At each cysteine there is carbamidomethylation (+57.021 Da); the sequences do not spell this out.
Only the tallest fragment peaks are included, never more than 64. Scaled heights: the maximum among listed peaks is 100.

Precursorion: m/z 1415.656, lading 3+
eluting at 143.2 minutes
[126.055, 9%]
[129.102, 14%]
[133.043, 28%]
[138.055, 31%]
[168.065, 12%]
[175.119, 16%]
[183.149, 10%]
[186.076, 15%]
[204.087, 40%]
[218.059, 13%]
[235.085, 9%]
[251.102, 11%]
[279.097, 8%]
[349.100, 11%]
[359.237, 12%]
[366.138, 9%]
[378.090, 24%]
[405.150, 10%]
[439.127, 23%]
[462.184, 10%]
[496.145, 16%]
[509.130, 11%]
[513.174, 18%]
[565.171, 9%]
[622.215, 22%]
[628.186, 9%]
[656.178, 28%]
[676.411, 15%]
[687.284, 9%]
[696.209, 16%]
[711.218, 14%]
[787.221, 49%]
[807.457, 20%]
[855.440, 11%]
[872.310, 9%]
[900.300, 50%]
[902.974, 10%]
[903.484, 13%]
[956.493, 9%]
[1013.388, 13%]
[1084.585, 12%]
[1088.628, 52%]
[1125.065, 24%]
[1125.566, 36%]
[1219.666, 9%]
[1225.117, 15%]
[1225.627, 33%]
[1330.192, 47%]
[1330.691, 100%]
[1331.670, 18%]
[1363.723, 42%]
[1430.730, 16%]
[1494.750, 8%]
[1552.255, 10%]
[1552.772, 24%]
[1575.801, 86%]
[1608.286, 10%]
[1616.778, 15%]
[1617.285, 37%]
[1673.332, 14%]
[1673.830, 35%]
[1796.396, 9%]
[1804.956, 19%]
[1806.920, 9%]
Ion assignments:
| m/z | ion |
|---|---|
| 1330.691 | y25^2 13C |
| 1575.801 | y15 |
| 1088.628 | y10 |
| 900.300 | b7 |
| 787.221 | b6 |
| 1330.192 | y25^2 |
| 1363.723 | y13 |
| 1617.285 | y30^2 13C |
| 1125.566 | y21^2 13C |
| 1673.830 | y31^2 13C |
| 1225.627 | y23^2 13C |
| 133.043 | imm(C(cam)) |
| 656.178 | b5 |
| 378.090 | internal-CGC |
| 1125.065 | y21^2 |
| 439.127 | b3 |
| 807.457 | y7 |
| 1804.956 | y17 |
| 175.119 | y1 |
| 496.145 | b4 |
| 1225.117 | y23^2 |
| 676.411 | y6 |
| 1616.778 | y30^2 |
| 1673.332 | y31^2 |
| 1013.388 | b8 |
| 218.059 | internal-CG |
| 359.237 | y3 |
| 509.130 | internal-CGCM |
| 349.100 | internal-GCM |
| 251.102 | a2 |
| 1552.255 | y29^2 |
| 902.974 | y17^2 |
| 462.184 | internal-GCMI |
| 1608.286 | y30-NH3^2 |
| 872.310 | a7 |
| 1219.666 | y11 |
| 628.186 | a5 |
| 1494.750 | y28^2 |
| 279.097 | b2 |
Peptide call: DYCGCMIIEDEEAPISITLDDTKPDGSMPAIMGFILAR (confident, 99%)
Mods: only the fixed ones | Chemical formula: C182H290N44O62S5 | Cleavages seen: 21 of 37 | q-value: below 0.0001 | Source protein: Amine oxidase [flavin-containing] A (Maoa, Q64133) | Position in protein: 319-356

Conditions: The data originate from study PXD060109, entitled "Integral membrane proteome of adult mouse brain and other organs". Sample from Mus musculus. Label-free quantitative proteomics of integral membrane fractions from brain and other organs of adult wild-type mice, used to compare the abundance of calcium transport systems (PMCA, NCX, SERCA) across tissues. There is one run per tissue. Recorded for this sample: genotype: wild type; material: intestine; extract: integral membrane fraction (carbonate-extracted); time: adult. Cleaved with trypsin.